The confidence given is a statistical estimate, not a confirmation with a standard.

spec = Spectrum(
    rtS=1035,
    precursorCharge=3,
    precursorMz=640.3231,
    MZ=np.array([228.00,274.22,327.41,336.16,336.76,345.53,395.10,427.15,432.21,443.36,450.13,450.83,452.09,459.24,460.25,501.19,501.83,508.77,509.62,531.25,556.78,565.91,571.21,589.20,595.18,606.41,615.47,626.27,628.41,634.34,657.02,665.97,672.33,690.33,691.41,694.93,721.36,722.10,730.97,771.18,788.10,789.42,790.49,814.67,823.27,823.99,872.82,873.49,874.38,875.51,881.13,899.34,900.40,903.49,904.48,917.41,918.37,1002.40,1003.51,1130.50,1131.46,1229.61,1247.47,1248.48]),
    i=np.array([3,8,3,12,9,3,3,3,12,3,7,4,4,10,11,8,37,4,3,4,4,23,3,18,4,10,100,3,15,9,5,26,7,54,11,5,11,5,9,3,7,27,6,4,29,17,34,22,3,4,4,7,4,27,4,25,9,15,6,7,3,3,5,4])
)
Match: [+229.1629]-TTPN[+0.9840]SGDVQVTEDAVR, medium
Precursor neutral mass: 1917.947 Da
Fragment matches: 274.22 y2+, 460.25 y4+, 589.20 y5+, 690.33 y6+, 789.42 y7+, 917.41 y8+, 459.24 y8++, 508.77 y9++, 432.21 b2+, 903.49 b7+, 1002.40 b8+, 501.83 b8++, 1130.50 b9+, 565.91 b9++, 1229.61 b10+, 615.47 b10++, 665.97 b11++, 823.27 b14++, 872.82 b15++, 571.21 y5-H2O+, 672.33 y6-H2O+, 626.27 b4-H2O+, 556.78 b9-H2O++, 606.41 b10-H2O++, 721.36 b12-H2O++, 634.34 p-H2O+++, 691.41 y6+ M+1, 790.49 y7+ M+1, 904.48 b7+ M+1, 918.37 y8+ M+1, 1003.51 b8+ M+1

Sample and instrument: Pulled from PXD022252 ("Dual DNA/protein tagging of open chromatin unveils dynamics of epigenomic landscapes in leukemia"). The analysed material came from Homo sapiens. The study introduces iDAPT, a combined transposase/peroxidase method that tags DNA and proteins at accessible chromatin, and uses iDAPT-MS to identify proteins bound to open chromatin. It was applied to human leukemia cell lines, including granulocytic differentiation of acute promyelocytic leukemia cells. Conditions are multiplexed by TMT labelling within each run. Conditions of this sample: material: nuclear lysate; extract: streptavidin enrichment of biotin-tagged chromatin proteins. The enzyme used for digestion was trypsin. Recorded with CID fragmentation (instrument: LTQ Orbitrap). Fragment tolerance: 0.5 m/z.